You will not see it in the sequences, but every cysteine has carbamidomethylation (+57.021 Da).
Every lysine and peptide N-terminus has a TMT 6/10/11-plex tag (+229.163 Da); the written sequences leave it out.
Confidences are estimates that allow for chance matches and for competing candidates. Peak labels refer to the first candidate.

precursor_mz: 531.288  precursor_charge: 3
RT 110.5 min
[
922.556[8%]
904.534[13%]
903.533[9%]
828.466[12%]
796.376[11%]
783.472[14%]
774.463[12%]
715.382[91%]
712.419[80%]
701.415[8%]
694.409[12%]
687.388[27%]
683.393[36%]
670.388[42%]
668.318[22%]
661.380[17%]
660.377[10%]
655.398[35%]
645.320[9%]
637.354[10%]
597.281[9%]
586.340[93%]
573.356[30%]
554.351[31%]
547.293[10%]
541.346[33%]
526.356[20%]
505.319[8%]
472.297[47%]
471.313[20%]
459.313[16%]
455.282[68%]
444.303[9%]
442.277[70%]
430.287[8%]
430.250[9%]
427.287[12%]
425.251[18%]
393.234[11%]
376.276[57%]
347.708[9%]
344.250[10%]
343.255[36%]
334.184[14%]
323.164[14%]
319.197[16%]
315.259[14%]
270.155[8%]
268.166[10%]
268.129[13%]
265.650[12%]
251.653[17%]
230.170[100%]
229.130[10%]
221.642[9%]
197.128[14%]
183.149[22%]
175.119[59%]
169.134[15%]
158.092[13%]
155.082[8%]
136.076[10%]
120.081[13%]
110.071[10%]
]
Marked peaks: 175.119 y1 | 597.281 y4 | 668.318 y5 | 796.376 y6 | 343.255 b1 | 472.297 b2 | 683.393 b4 | 158.092 y1-NH3 | 315.259 a1 | 444.303 a2 | 655.398 a4 | 136.076 imm. Y | 230.170 cleaved tag
Peptide: LEPNLQAQMYR, very high, 98%
Theoretical neutral mass: 1590.8391 Da
Matched intensity: 27%
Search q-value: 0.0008
Neutral mass: 1590.842 Da

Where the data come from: Sample: Sus scrofa domesticus. Experimental condition: material: lung tissue; tmt mix: control and hydrogen sulfide inhalation lung samples; fraction: fraction 4. Digest: trypsin. Recorded with HCD fragmentation (instrument: Orbitrap Fusion Lumos).